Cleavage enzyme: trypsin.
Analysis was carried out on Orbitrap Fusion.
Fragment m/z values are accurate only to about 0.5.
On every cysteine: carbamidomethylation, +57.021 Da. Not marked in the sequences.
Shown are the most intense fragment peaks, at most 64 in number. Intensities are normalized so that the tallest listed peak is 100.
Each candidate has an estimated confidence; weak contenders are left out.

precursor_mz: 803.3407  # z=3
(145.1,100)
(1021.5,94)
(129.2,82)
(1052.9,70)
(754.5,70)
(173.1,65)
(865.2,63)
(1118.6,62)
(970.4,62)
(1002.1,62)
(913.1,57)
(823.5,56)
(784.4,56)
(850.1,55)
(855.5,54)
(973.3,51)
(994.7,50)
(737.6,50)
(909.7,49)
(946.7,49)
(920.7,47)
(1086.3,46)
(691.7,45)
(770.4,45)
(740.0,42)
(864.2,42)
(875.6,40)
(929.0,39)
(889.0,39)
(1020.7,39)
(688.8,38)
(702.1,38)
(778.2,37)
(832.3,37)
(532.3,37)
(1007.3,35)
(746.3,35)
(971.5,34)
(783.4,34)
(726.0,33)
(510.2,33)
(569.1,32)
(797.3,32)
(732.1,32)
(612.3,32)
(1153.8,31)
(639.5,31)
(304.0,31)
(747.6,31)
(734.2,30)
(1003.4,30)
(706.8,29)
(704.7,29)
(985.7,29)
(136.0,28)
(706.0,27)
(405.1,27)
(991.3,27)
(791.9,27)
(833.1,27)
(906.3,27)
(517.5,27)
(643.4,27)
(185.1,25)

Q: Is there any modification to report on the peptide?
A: Yes, it has oxidation on M16.

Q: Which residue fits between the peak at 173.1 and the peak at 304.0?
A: Observed 130.9, residue mass 131.0, matched to methionine (M).

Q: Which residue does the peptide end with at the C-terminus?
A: R = arginine.

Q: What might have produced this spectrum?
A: TAMTYICGECHHENEM[Oxidation]RPR - 99%

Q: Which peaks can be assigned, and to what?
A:
y10++ 691.7
y12++ 784.4
y13++ 864.2
y14++ 920.7
y16++ 1052.9
y17++ 1118.6
y17+++ 746.3
y18++ 1153.8
b2 173.1
b3 304.0
b4 405.1
b14+++ 569.1
b16++ 991.3
a2 145.1
immonium Y 136.0

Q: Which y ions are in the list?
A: y10, y12, y13, y14, y16, y17 and y18.

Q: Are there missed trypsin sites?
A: No.

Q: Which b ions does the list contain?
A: b2, b3, b4, b14 and b16.